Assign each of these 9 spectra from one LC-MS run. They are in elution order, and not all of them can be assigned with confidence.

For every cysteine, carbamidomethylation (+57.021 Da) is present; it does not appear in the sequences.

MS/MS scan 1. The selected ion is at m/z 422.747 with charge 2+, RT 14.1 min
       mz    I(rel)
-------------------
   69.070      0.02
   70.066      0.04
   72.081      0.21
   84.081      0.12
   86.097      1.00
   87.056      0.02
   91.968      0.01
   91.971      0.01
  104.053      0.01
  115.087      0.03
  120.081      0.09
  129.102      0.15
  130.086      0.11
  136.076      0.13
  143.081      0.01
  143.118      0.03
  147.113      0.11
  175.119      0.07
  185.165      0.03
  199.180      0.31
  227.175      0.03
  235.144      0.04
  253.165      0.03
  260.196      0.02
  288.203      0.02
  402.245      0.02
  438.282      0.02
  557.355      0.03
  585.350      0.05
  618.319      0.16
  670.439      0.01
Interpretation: LISENLR, low
Peak assignments: y1 175.119 | y2 288.203 | y3 402.245 | y5 618.319 | b2 227.175 | a2 199.180 | L/I immonium 86.097 | N immonium 87.056

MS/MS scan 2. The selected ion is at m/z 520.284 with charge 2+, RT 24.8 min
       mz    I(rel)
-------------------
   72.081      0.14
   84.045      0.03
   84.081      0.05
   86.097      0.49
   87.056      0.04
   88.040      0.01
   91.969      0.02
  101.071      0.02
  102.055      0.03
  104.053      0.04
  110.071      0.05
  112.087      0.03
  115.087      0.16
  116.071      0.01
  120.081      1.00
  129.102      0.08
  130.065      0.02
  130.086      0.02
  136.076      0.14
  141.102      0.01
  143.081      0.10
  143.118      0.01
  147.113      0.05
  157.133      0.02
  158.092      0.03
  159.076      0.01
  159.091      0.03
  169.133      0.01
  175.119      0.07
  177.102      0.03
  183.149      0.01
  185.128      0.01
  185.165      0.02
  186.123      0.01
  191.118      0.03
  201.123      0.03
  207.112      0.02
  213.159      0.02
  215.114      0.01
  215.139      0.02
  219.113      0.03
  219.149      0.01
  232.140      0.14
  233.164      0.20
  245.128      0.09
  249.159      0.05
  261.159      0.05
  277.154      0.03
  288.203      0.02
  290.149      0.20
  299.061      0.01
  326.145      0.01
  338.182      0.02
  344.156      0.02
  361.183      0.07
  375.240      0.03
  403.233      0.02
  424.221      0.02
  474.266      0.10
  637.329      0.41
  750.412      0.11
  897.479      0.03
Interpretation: unknown

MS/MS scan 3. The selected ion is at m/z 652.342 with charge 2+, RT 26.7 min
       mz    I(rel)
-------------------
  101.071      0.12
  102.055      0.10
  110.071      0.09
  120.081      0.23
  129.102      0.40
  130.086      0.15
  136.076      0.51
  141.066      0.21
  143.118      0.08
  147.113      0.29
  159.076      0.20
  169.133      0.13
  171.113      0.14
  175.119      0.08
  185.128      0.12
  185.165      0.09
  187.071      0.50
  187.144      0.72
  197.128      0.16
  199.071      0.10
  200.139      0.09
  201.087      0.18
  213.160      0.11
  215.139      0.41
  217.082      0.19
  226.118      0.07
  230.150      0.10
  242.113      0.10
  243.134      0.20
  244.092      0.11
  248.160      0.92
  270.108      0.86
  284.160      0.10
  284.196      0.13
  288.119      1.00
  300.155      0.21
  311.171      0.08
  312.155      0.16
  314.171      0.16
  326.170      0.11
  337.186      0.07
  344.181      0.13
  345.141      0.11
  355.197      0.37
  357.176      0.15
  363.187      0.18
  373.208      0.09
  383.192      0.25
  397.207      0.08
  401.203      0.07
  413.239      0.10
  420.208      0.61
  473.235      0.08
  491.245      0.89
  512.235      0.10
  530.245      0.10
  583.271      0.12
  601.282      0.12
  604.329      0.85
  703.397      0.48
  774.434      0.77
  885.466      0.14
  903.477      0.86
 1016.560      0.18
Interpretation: IGTEAIDDIQTK, moderate
Peak assignments: y1 147.113 | y2 248.160 | y5 604.329 | y8 903.477 | b2 171.113 | b4 401.203 | y1-18 129.102 | y1-17 130.086 | y2-18 230.150 | y8-18 885.466 | b4-18 383.192 | a2 143.118 | a4 373.208 | GTE-18 internal 270.108 | GTE internal 288.119 | AID internal 300.155 | EAI internal 314.171 | DIQ internal 357.176 | Q immonium 101.071 | E immonium 102.055

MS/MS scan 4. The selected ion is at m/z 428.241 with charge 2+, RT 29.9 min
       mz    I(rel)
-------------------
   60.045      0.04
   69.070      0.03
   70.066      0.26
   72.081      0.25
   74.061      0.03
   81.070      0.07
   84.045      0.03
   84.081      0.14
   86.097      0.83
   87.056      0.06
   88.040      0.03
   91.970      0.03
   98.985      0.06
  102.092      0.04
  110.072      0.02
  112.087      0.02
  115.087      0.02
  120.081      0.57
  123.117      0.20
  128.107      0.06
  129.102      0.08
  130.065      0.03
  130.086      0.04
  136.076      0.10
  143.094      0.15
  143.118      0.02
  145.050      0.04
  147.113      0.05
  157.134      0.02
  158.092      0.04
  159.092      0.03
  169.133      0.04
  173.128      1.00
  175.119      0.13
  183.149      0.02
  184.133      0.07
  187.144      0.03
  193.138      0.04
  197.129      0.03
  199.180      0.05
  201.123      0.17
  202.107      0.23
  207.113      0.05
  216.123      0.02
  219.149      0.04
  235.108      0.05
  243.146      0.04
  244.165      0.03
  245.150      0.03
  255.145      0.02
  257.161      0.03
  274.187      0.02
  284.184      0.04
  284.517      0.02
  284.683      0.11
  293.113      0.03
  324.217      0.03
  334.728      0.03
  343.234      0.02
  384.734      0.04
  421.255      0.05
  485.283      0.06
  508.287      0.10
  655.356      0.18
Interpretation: SIFSFVR, moderate
Peak assignments: y1 175.119 | y2 274.187 | y3 421.255 | y4 508.287 | y5 655.356 | b2 201.123 | y1-17 158.092 | y2-17 257.161 | a1 60.045 | a2 173.128 | FS-28 internal 207.113 | FS internal 235.108 | V immonium 72.081 | L/I immonium 86.097 | R-17 immonium 112.087 | F immonium 120.081

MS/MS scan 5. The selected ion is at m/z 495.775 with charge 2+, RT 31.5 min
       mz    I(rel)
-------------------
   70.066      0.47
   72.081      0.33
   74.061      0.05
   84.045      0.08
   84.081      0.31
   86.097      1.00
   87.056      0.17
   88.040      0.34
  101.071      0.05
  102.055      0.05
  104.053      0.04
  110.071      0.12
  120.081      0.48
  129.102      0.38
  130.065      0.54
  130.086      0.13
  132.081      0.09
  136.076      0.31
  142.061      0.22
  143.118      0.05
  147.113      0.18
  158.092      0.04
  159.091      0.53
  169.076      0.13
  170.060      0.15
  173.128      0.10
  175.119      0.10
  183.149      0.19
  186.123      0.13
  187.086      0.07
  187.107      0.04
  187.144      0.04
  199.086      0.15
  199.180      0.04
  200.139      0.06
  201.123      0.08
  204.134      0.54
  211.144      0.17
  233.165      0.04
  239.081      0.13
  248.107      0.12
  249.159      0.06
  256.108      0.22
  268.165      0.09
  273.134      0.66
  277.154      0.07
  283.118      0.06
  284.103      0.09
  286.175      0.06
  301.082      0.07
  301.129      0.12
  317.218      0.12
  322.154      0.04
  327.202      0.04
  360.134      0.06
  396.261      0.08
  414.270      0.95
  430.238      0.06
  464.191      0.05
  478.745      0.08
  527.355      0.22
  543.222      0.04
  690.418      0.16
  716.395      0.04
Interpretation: NWYLPLGK, high
Peak assignments: y1 147.113 | y2 204.134 | y3 317.218 | y4 414.270 | y5 527.355 | y6 690.418 | b2 301.129 | b3 464.191 | y1-18 129.102 | y1-17 130.086 | y2-18 186.123 | y2-17 187.107 | y4-18 396.261 | y7-17^2 430.238 | b2-18 283.118 | b2-17 284.103 | a1 87.056 | a2 273.134 | LP-28 internal 183.149 | LP internal 211.144 | YL-28 internal 249.159 | PLG internal 268.165 | YL internal 277.154 | P immonium 70.066 | K-17 immonium 84.081 | L/I immonium 86.097 | Y immonium 136.076 | W immonium 159.091

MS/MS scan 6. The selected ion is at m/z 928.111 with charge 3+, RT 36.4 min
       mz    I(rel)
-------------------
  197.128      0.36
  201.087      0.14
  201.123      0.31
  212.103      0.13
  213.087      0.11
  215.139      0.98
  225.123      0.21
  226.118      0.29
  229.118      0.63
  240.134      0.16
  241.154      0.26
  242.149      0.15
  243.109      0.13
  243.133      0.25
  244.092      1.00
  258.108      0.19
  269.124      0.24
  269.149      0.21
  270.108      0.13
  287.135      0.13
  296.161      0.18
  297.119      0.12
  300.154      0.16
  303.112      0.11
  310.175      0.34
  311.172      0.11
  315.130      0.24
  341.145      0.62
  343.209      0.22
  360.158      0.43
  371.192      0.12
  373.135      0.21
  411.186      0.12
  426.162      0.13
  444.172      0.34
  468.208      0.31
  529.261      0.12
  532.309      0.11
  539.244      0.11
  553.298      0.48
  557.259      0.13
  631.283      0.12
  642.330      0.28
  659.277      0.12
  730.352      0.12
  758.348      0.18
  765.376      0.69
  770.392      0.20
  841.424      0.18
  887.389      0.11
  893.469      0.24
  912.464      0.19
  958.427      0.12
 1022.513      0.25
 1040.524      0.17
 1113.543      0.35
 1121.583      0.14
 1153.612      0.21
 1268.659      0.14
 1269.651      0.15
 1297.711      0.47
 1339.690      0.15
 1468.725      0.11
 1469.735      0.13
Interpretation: unassigned

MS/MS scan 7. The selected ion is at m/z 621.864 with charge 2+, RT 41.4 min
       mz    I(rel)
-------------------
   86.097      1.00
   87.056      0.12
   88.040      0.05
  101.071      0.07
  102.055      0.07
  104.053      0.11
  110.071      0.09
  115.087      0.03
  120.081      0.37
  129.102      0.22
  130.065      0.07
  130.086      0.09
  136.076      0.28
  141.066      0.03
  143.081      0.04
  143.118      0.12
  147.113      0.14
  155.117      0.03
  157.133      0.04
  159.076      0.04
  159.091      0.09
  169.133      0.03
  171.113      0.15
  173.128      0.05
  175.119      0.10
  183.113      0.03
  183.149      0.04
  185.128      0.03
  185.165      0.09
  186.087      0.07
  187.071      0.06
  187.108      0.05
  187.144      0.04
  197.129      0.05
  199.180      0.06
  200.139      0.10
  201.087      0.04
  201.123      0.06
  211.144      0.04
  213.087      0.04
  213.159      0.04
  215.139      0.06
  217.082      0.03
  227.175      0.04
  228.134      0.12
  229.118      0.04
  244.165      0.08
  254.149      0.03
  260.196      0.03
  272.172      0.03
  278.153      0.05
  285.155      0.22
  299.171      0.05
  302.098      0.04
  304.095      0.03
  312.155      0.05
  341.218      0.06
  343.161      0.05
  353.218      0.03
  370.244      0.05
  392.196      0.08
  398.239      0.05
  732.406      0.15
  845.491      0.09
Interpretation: VANLIGGLLNMK, high
Peak assignments: y1 147.113 | y2 278.153 | y3 392.196 | y7 732.406 | y8 845.491 | b2 171.113 | b3 285.155 | b4 398.239 | y1-18 129.102 | y1-17 130.086 | a2 143.118 | a4 370.244 | IGG internal 228.134 | ANL internal 299.171 | NLI internal 341.218 | L/I immonium 86.097 | N immonium 87.056 | M immonium 104.053

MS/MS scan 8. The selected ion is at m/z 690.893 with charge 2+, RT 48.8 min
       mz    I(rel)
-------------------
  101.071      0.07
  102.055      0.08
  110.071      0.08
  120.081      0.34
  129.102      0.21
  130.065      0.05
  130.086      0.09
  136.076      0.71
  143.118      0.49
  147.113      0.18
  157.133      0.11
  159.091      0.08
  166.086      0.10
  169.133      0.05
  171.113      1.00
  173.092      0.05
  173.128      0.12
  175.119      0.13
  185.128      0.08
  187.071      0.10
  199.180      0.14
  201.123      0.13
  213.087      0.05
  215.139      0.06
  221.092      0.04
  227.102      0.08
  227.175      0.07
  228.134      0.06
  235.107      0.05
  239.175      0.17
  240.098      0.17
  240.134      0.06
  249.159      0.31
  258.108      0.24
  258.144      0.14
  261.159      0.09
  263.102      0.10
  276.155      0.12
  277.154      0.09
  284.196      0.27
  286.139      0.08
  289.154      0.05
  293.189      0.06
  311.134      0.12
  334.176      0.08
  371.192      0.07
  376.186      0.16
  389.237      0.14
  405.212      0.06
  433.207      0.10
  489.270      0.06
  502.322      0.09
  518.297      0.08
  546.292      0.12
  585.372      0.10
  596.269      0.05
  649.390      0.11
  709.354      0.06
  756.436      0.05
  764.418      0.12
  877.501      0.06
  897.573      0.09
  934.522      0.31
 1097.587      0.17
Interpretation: none found

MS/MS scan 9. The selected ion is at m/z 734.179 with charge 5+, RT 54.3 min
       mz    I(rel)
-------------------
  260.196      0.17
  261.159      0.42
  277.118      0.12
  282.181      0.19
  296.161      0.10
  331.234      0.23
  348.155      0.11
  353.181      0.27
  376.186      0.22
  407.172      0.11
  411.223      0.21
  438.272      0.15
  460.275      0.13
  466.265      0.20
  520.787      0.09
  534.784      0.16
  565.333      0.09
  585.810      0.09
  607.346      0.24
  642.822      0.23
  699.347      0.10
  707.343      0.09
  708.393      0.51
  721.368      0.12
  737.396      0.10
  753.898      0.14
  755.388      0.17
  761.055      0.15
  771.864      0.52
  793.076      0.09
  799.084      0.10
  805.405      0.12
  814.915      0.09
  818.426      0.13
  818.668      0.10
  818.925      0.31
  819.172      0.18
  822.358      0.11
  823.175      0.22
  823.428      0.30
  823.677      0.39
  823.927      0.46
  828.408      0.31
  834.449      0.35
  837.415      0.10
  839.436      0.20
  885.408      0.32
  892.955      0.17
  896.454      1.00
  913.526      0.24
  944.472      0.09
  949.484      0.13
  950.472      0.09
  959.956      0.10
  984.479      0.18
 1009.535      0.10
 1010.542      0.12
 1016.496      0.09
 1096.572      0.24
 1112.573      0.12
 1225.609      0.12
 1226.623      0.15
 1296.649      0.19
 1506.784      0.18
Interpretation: FLDPPLHEFLPH(+15.99)TDDEIKPLAESLGMTFEALK, low; FLDPPLHEFLP(+15.99)HTDDEIKPLAESLGMTFEALK, very low; FLDPPLH(+15.99)EFLPHTDDEIKPLAESLGMTFEALK, very low
Peak assignments (first sequence): y2 260.196 | y3 331.234 | y4 460.275 | y5 607.346 | y6 708.393 | y7 839.436 | y8 896.454 | y9 1009.535 | y10 1096.572 | y11 1225.609 | y12 1296.649 | y14 1506.784 | y14^2 753.898 | b2 261.159 | b3 376.186 | b8 949.484 | b12-18^2 721.368 | PLA internal 282.181 | FEA internal 348.155 | PLAE internal 411.223 | PLHEFL internal 737.396 | y9 isotope 1010.542 | y11 isotope 1226.623

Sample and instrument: Peptides were generated by digestion with trypsin. How were the spectra acquired? On Q Exactive, using HCD.